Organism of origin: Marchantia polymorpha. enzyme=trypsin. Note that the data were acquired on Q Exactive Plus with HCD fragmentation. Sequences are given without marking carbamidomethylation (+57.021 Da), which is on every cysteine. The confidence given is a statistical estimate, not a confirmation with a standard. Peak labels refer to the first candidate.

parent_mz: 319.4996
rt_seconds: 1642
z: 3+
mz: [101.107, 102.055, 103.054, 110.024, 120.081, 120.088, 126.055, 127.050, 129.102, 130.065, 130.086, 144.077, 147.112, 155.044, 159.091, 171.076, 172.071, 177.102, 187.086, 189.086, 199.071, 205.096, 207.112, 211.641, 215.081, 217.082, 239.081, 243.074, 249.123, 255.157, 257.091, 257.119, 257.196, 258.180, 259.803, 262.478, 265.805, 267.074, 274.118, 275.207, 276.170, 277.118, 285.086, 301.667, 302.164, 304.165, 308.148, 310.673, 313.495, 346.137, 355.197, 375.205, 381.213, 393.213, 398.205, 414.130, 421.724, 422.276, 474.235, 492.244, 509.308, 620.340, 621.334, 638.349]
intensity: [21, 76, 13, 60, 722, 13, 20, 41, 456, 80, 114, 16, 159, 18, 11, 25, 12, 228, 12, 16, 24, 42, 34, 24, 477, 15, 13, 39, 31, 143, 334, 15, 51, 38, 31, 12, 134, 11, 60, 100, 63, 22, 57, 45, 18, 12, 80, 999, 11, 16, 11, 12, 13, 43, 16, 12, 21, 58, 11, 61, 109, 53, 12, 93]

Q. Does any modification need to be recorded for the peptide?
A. No, there is none to report.

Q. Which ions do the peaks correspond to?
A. 147.112 = y1 +K, 275.207 = y2 +K, 422.276 = y3 +F, 211.641 = y3^2, 509.308 = y4 +S, 255.157 = y4^2, 638.349 = y5 +E, 393.213 = y6^2 +F, 262.478 = y6^3, 421.724 = y7^2 +G, 172.071 = b2 +NG, 129.102 = y1-18, 130.086 = y1-17, 257.196 = y2-18, 258.180 = y2-17, 620.340 = y5-18, 310.673 = y5-18^2, 155.044 = b2-17, 144.077 = a2, 313.495 = p-18^3, 177.102 = GF-28 internal, 189.086 = ES-28 internal, 199.071 = ES-18 internal, 205.096 = GF internal, 217.082 = ES internal, 249.123 = FE-28 internal, 276.170 = FK internal, 277.118 = FE internal, 492.244 = ESFK internal, 101.107 = imm(K), 102.055 = imm(E), 120.081 = imm(F)

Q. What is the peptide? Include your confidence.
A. NGFESFKK 0.99